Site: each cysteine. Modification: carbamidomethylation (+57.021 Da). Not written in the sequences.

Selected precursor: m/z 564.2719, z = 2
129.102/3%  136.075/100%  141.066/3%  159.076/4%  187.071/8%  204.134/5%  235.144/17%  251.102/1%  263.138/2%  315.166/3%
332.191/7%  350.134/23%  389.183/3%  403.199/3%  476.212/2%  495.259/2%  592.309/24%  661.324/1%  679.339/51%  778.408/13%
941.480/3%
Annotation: y2 = 204.13 | y3 = 332.19 | y4 = 495.26 | y5 = 592.31 | y6 = 679.34 | y7 = 778.41 | y8 = 941.48 | b2 = 187.07 | b3 = 350.13 | y1-H2O = 129.10 | y3-NH3 = 315.17 | y6-H2O = 661.32 | a2 = 159.08 | YV-CO internal = 235.14 | YV internal = 263.14 | PYQ internal = 389.18 | SPYQ internal = 476.21 | Y immonium = 136.08
Hits: {"ADYVSPYQGK": "near certain"}
Calculated monoisotopic mass: 1126.5295 Da; Cleavages seen: 7 of 9; Protein: ATP-dependent RNA helicase RhlE (rhlE, Q88D48); Protein's organism: Pseudomonas putida; Neutral mass: 1126.529 Da; Order not shown by the fragments: A1-D2, G9-K10

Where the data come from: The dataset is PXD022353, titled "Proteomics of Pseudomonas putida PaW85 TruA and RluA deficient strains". Species of origin: Pseudomonas putida KT2440. Sample conditions: strain: PaW85 (KT2440 isogenic); material: whole cells; genotype: wild type; medium: M9 glucose + casamino acids; time: mid-log phase. Digestion of the proteins employed trypsin. Instrument: LTQ Orbitrap XL.